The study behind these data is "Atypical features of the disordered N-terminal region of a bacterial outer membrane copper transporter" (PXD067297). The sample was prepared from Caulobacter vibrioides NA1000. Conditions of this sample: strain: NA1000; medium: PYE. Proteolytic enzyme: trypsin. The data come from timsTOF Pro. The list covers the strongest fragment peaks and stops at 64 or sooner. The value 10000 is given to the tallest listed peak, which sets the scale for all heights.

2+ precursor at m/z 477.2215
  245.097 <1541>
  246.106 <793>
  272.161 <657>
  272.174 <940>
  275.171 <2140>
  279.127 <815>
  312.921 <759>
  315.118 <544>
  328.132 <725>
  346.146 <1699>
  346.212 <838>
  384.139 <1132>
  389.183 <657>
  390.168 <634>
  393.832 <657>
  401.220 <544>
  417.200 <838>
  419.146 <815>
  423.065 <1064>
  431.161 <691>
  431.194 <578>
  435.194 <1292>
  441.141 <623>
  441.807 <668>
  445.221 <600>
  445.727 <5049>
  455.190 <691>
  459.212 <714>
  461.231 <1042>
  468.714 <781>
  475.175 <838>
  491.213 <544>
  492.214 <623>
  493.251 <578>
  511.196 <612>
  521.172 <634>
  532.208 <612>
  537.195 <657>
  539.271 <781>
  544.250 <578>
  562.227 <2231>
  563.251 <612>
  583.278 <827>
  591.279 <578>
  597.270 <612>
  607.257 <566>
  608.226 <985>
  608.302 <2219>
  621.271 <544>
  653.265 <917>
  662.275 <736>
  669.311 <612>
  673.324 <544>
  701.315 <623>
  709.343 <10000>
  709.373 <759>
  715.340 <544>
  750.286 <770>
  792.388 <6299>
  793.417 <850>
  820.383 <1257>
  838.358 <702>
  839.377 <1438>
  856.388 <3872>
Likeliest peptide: PM(+15.99)TFDAAGK
Posterior probability: 0.99
Not ruled out: nothing close
Modified residues: oxidation on M2
Elemental formula: C41H64N10O14S
Precursor mass error: -4.2 ppm
Intensity explained: 43%
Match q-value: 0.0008
Protein: Vitamin B12 receptor (CCNA_01826, A0A0H3C7I0)
Species: Caulobacter vibrioides
Observed mass: 952.428 Da
Termini: one end was not made by the enzyme
Order taken from the database: A7-K9
Fragment assignments: y7 at 709.343, y8-CH4SO at 792.388, y8 at 856.388, y6 at 608.302, y3 at 275.171, b3 at 346.146, b2 at 245.097, y5 at 461.231, y4 at 346.212, p-NH3(2+) at 468.714, b3-H2O at 328.132, p-CH4SO(2+) at 445.221, y6-NH3 at 591.279